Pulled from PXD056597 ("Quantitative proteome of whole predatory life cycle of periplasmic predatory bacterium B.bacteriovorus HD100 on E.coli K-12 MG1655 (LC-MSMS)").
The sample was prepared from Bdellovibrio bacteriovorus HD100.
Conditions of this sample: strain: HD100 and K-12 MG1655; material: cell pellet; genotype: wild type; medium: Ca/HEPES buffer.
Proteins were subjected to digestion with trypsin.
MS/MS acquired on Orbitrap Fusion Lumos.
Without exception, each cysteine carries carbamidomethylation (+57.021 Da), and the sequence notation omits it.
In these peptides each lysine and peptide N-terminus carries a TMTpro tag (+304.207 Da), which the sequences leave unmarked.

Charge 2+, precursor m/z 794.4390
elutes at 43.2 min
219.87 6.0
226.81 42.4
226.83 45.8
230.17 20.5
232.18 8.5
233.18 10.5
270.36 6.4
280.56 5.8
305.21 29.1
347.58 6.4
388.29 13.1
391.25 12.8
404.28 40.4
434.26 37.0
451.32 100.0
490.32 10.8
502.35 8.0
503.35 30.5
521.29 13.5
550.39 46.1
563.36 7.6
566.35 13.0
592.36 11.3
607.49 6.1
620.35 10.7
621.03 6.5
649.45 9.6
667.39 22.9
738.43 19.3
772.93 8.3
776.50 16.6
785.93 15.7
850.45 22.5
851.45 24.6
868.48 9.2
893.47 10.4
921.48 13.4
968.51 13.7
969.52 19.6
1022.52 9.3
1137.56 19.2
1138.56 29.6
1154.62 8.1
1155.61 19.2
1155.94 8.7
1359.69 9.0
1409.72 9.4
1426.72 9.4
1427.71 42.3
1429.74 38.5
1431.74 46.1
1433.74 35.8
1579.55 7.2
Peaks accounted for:
305.21 tag ion
434.26 b1
451.32 y1
521.29 b2
566.35 y2
592.36 a3
620.35 b3
667.39 y3
738.43 y4
785.93 p-NH3 2+
850.45 b5
851.45 b5 13C
921.48 b6
968.51 y6
1022.52 b7
1137.56 b8
1154.62 y8
Ranking: {"ESVTEATDK": "99%"}
Chemical formula: C55[13C]14H116N12[15N]4O25
Mass error: -0.9 ppm
Intensity explained: 37%
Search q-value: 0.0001
Protein: UvrABC system protein A (uvrA, Q6MRC9)
Species: Bdellovibrio bacteriovorus
Observed mass: 1586.863 Da